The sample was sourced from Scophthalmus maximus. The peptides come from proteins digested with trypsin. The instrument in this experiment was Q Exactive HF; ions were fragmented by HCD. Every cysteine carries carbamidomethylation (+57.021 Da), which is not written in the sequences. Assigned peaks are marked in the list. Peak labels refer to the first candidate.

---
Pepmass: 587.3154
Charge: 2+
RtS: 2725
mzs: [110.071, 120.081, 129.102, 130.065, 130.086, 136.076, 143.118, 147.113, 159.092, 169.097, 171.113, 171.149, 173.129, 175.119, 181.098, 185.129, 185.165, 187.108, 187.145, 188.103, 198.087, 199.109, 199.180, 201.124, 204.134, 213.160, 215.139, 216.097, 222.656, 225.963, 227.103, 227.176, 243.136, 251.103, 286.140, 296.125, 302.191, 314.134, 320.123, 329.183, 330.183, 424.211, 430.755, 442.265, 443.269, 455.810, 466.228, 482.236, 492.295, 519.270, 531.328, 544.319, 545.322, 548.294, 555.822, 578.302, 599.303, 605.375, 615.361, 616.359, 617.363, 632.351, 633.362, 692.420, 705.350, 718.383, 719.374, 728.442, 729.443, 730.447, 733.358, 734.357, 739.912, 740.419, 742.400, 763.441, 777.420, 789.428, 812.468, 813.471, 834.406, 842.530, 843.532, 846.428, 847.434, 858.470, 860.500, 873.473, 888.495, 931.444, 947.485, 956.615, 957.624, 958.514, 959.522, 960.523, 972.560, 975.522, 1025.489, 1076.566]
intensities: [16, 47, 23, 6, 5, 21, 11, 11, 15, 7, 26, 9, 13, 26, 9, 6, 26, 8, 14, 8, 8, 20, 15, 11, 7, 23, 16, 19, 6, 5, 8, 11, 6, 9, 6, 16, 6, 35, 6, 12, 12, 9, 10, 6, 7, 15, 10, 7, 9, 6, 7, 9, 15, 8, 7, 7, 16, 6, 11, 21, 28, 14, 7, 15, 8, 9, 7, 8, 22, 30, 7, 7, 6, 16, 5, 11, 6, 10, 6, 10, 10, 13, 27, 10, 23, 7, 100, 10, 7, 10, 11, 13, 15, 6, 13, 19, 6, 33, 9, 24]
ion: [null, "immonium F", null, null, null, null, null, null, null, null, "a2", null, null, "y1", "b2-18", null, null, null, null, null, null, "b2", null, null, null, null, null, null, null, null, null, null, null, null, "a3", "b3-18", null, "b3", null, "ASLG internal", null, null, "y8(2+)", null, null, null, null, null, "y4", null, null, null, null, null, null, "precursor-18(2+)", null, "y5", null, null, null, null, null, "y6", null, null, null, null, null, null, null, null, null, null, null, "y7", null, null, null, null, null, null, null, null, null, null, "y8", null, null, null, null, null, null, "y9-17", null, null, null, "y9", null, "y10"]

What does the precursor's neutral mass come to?
1172.616 Da, which is the difference m/z − 1.00728 multiplied by 2.

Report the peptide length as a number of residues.
11 amino acid residues.

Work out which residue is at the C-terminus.
Arginine, written R.

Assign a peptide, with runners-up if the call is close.
1. PTDPASLGIFR 0.99